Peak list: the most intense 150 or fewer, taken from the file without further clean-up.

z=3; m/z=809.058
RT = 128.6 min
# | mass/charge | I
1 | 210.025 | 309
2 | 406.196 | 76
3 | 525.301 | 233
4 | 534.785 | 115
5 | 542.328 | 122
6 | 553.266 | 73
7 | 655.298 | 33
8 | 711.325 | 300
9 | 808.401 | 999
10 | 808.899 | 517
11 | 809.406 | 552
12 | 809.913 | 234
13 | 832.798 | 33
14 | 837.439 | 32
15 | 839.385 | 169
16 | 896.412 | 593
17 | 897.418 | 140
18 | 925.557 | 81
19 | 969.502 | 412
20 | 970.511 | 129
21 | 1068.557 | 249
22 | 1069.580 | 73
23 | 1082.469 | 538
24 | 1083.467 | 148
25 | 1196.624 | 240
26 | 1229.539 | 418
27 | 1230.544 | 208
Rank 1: KSVLNPESNVQFGEGGAGTFSDGK
Confidence: strong, 90%
Modified residues: none
Chemical formula: C104H161N29O38
Calculated monoisotopic mass: 2424.1557 Da
Intensity explained: 60%
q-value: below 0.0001
Order taken from the database: K1-N5, P6-N9, G13-E14, G16-A17, G18-T19, S21-K24
Fragment matches:
406.196  y4
525.301  b5-NH3
534.785  b10^2
542.328  b5
553.266  y5
655.298  int. PESNVQ
711.325  y7
837.439  b8-H2O
839.385  y9
896.412  y10
897.418  y10+i
969.502  b9
970.511  b9+i
1068.557  b10
1082.469  y12
1083.467  y12+i
1196.624  b11
1229.539  y13
1230.544  y13+i

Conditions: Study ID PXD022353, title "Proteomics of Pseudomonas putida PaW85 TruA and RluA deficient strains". Material from Pseudomonas putida KT2440 was analysed. Conditions of this sample: strain: PaW85 (KT2440 isogenic); material: whole cells; genotype: wild type; medium: M9 glucose + casamino acids; time: mid-log phase. The protein sample was treated with trypsin for digestion. Data acquired on LTQ Orbitrap XL.